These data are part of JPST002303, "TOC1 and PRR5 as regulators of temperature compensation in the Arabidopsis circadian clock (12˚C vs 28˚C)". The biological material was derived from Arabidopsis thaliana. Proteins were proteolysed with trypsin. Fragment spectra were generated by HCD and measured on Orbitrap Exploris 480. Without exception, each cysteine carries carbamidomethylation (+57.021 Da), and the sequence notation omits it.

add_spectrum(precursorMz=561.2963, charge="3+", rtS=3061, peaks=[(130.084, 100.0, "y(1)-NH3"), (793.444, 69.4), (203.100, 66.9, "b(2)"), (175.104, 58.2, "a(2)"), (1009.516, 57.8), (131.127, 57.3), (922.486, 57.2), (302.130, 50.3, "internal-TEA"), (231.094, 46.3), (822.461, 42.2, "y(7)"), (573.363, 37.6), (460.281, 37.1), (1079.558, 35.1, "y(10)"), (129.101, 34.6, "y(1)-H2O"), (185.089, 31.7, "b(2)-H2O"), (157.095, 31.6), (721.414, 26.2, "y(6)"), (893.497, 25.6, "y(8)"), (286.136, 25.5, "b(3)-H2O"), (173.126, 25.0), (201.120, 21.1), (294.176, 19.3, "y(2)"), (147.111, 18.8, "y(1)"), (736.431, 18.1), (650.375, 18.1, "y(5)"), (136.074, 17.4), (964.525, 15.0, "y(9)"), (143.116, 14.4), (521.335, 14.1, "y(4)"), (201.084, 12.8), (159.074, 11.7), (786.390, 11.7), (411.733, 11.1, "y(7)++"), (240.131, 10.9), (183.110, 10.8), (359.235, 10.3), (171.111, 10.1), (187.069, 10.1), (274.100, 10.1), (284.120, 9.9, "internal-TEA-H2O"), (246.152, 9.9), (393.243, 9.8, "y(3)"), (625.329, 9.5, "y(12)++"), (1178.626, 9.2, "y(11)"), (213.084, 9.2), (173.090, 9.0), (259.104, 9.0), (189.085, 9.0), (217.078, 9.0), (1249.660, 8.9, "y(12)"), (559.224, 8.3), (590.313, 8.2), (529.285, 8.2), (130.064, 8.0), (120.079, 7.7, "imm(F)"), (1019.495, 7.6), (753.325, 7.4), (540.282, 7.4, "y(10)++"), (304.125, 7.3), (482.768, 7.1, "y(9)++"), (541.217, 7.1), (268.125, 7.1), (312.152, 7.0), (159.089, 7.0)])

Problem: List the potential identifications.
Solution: {"TTTEAVDAATAEKVFK": 0.99}

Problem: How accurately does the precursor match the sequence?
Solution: Calculated m/z 561.2930 implies an error of +6.0 ppm.

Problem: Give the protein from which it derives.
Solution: Immunoglobulin G-binding protein G (spg, P06654, Streptococcus sp.), residues 242 to 257.

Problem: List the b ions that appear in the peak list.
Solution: b2.

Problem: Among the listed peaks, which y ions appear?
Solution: y1, y2, y3, y4, y5, y6, y7, y8, y9, y10, y11 and y12.